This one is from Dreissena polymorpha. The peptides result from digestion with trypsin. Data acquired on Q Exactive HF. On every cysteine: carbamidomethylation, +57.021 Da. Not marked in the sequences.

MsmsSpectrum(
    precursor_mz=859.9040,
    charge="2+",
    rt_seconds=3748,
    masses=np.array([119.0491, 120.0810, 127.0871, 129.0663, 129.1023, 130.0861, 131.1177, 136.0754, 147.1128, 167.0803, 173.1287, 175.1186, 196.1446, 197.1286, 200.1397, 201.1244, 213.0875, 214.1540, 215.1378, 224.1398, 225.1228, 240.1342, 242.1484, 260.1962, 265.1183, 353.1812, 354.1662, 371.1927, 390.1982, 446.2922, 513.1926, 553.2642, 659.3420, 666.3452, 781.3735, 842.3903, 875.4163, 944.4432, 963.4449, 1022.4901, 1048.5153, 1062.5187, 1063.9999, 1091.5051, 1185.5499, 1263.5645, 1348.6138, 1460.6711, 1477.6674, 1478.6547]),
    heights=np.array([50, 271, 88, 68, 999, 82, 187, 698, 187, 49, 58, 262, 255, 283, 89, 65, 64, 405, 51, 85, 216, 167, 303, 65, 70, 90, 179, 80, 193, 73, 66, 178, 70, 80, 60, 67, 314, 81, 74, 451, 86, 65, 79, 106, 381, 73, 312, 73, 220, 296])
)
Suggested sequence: QIEYYFSEENLQR, secure
Molecular formula: C77H111N19O26
Calculated mass: 1717.7948 Da
Matched intensity: 49%
From protein: HTH La-type RNA-binding domain-containing protein (DPMN_108670, A0A9D4QLF6)
Observed mass: 1717.793 Da
Marked peaks: 120.0810 [Imm-F]; 136.0754 [Imm-Y]; 175.1186 [y1]; 214.1540 [a2]; 224.1398 [b2-H2O]; 225.1228 [b2-NH3]; 242.1484 [b2]; 353.1812 [b3-H2O]; 354.1662 [b3-NH3]; 371.1927 [b3]; 659.3420 [y5]; 875.4163 [y7]; 1022.4901 [y8]; 1185.5499 [y9]; 1348.6138 [y10]; 1477.6674 [y11]